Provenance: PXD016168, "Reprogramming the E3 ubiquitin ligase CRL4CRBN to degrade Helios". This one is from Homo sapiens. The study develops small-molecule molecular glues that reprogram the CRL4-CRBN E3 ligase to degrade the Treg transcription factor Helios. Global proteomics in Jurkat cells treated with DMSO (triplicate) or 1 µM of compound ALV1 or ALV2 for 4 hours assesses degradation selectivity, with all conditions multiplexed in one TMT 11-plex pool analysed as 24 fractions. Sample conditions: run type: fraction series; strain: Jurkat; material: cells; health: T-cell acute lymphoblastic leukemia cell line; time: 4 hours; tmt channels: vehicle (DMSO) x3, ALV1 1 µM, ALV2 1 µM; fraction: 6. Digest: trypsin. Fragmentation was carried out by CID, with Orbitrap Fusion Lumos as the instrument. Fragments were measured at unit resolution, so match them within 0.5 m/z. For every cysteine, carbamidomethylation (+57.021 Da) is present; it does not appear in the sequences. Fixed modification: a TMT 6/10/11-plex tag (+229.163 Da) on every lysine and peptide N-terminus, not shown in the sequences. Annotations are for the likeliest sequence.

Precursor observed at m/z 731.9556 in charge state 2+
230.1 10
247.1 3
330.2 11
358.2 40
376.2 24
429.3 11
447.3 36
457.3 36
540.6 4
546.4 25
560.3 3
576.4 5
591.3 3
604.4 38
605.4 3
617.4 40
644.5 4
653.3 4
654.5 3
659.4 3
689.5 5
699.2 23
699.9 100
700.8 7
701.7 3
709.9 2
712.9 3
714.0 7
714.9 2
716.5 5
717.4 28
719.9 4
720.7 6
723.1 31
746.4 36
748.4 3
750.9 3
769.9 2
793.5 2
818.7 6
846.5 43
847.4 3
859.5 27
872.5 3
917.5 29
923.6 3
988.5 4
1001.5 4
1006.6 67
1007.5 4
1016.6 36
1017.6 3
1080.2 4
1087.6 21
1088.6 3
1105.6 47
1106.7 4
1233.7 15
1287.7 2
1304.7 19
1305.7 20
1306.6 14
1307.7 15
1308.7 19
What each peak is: 1006.6 y7; 1105.6 y8; 846.5 b5; 617.4 y4; 358.2 b1; 604.4 b3; 457.3 b2; 447.3 y2; 1016.6 b7; 746.4 y5; 723.1 parent-H2O²⁺; 917.5 b6; 717.4 b4; 859.5 y6; 546.4 y3; 376.2 y1; 1087.6 b8; 330.2 a1; 429.3 a2 or y2-H2O; 576.4 a3; 689.5 a4; 1106.7 y8 iso1; 1007.5 y7 iso1; 1017.6 b7 iso1; 605.4 b3 iso1; 847.4 b5 iso1
Peptide call: QVFIEAVAK (high, 99%)
PTMs: only the fixed ones
Chemical formula: C63[13C]8H117N13[15N]2O17
Calculated mass: 1461.8961 Da
Precursor mass error: +0.4 ppm
Share of listed intensity explained: 66%
Bond coverage: 8 of 8
Source protein: DNA topoisomerase 3-alpha (TOP3A, Q13472)
Protein positions: 615-623
Species: Homo sapiens
Residues the ladder does not order: none